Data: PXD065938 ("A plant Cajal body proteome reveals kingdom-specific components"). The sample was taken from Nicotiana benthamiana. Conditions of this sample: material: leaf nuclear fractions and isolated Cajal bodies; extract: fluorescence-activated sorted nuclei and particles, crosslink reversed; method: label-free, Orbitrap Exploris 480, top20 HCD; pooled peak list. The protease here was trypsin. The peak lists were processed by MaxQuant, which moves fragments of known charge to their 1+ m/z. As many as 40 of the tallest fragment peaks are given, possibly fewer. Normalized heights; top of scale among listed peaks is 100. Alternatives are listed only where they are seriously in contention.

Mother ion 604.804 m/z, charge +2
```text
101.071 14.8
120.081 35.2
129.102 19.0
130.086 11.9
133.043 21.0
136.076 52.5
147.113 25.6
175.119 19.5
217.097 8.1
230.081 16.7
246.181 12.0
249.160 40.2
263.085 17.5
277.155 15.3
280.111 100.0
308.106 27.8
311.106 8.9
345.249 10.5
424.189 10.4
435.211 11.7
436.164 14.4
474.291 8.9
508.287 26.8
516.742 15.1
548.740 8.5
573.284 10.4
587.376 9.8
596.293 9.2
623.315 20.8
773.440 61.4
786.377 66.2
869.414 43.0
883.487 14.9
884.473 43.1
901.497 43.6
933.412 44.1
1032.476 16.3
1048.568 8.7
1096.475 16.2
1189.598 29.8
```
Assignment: C[Carbamidomethyl]FQGELEVVK - 0.99
Elemental formula: C53H85N13O17S; Calculated monoisotopic mass: 1207.5907 Da; Cleavages seen: 8 of 9
Assignments:
m/z 101.071: immonium Q
m/z 120.081: immonium F
m/z 129.102: y_1-18
m/z 130.086: y_1-17
m/z 133.043: a_1
m/z 147.113: y_1
m/z 246.181: y_2
m/z 280.111: a_2
m/z 308.106: b_2
m/z 345.249: y_3
m/z 436.164: b_3
m/z 474.291: y_4
m/z 587.376: y_5
m/z 596.293: parent-17^2
m/z 773.440: y_7
m/z 883.487: y_8-18
m/z 884.473: y_8-17
m/z 901.497: y_8
m/z 1048.568: y_9